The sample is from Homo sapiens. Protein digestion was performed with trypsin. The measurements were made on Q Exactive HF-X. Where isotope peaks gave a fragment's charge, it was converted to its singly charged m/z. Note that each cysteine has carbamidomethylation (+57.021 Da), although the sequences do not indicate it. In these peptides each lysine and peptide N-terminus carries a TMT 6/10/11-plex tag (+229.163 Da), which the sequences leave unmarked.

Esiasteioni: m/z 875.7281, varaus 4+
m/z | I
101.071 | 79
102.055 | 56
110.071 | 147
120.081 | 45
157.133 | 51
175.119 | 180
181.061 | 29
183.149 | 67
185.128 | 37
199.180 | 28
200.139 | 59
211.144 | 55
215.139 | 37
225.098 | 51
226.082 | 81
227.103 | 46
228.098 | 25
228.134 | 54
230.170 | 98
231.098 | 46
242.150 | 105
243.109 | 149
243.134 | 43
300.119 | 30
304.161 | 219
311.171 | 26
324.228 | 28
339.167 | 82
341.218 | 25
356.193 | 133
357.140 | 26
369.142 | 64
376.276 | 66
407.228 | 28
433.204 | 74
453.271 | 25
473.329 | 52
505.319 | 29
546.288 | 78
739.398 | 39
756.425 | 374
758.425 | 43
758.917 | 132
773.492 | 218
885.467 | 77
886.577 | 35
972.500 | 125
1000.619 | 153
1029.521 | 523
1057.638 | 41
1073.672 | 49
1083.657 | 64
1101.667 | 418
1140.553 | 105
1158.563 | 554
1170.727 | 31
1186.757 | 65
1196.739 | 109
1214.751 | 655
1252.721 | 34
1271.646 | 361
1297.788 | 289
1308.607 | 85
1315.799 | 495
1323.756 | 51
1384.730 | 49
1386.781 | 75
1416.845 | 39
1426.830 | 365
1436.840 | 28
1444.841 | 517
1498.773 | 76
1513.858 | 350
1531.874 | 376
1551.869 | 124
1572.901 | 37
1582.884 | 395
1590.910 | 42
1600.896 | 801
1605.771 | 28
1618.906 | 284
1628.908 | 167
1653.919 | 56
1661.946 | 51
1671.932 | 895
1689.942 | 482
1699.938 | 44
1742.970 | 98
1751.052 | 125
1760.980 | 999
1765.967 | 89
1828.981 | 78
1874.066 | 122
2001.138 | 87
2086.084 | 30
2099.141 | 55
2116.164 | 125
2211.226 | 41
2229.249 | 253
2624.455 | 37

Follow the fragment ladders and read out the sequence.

Precursor m/z 875.7281, charge 4+, neutral mass 3498.883 Da.

Take water plus a proton (19.018) as the start and read the y series from the C-terminus:
y1 175.119: +156.101 = R
y2 304.161: +129.042 = E
y3 433.204: +129.043 = E
y4 546.288: +113.084 = L/I
y6 756.425: +210.137 = a mass that would fit L/I + P
y7 885.467: +129.042 = E
y8 972.500: +87.033 = S
y9 1029.521: +57.021 = G
y10 1158.563: +129.042 = E
y11 1271.646: +113.083 = L/I
y12 1384.730: +113.084 = L/I
y13 1498.773: +114.043 = N
The gap from the last y ion to the whole peptide (MH+) is 2001.12, which corresponds to a gap, left open

Series: b; read from: N-terminus; start: a proton (1.007):
b? 773.492: +772.485 = a mass that would fit K(+229.16) + W, after taking off the terminal +229.16
b? 886.577: +113.085 = L/I
b? 1000.619: +114.042 = N
b? 1101.667: +101.048 = T
b? 1214.751: +113.084 = L/I
b? 1315.799: +101.048 = T
b? 1444.841: +129.042 = E
b? 1531.874: +87.033 = S
b? 1618.906: +87.032 = S
b? 1689.942: +71.036 = A
b? 1760.980: +71.038 = A
b? 1874.066: +113.086 = L/I
b? 2116.164: +242.098 = a mass that would fit N + Q
b? 2229.249: +113.085 = L/I

Given the precursor mass, the b ion at 1874.066 and the y ion at 1498.773 break bonds that are 128.06 apart: Q

The steps fix (772.485 Da)LNTLTESSAALQNLLEGSE(210.137 Da)LEER, where a mass stands for residues that they leave open. Mass does not tell L from I, so L stands for either.

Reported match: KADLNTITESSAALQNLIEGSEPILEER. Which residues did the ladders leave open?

The gap of 772.485 is [TMT6plex]-K[TMT6plex]AD, calculated 772.485.
The gap of 210.137 is PI, calculated 210.137.
The whole peptide comes to 3498.882 Da, against 3498.883 measured.

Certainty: 0.99
Fragment annotation: 1760.980 b13, 1671.932 b12-H2O, 1600.896 b11-H2O, 1214.751 b7, 1158.563 y10, 1029.521 y9, 1444.841 b9, 1315.799 b8, 1689.942 b12, 1101.667 b6, 1531.874 b10, 756.425 y6, 1426.830 b9-H2O, 1271.646 y11, 1513.858 b10-H2O, 1297.788 b8-H2O, 1618.906 b11, 2229.249 b17, 304.161 y2, 773.492 b3, 175.119 y1, 1000.619 b5, 243.109 int. QN, 356.193 int. LQN, 972.500 y8, 2116.164 b16, 1874.066 b14, 1196.739 b7-H2O, 242.150 int. LQ, 1140.553 y10-H2O, 230.170 cleaved tag, 1742.970 b13-H2O, 101.071 imm Q, 546.288 y4, 885.467 y7, 1498.773 y13, 433.204 y3, 183.149 int. PI-CO, 1186.757 a7, 1083.657 b6-H2O, 200.139 int. LN-CO, 102.055 imm E, 2099.141 b16-NH3, 211.144 int. PI, 228.134 int. LN, 157.133 int. AL-CO, 1661.946 a12, 1384.730 y12, 1073.672 a6, 231.098 int. TE, 227.103 int. EP, 243.134 int. IE, 1590.910 a11, 2211.226 b17-H2O, 1416.845 a9, 739.398 y6-NH3, 215.139 int. TI, 185.128 int. AL, 886.577 b4, 324.228 int. PIL, 341.218 int. NLI, 453.271 int. EPIL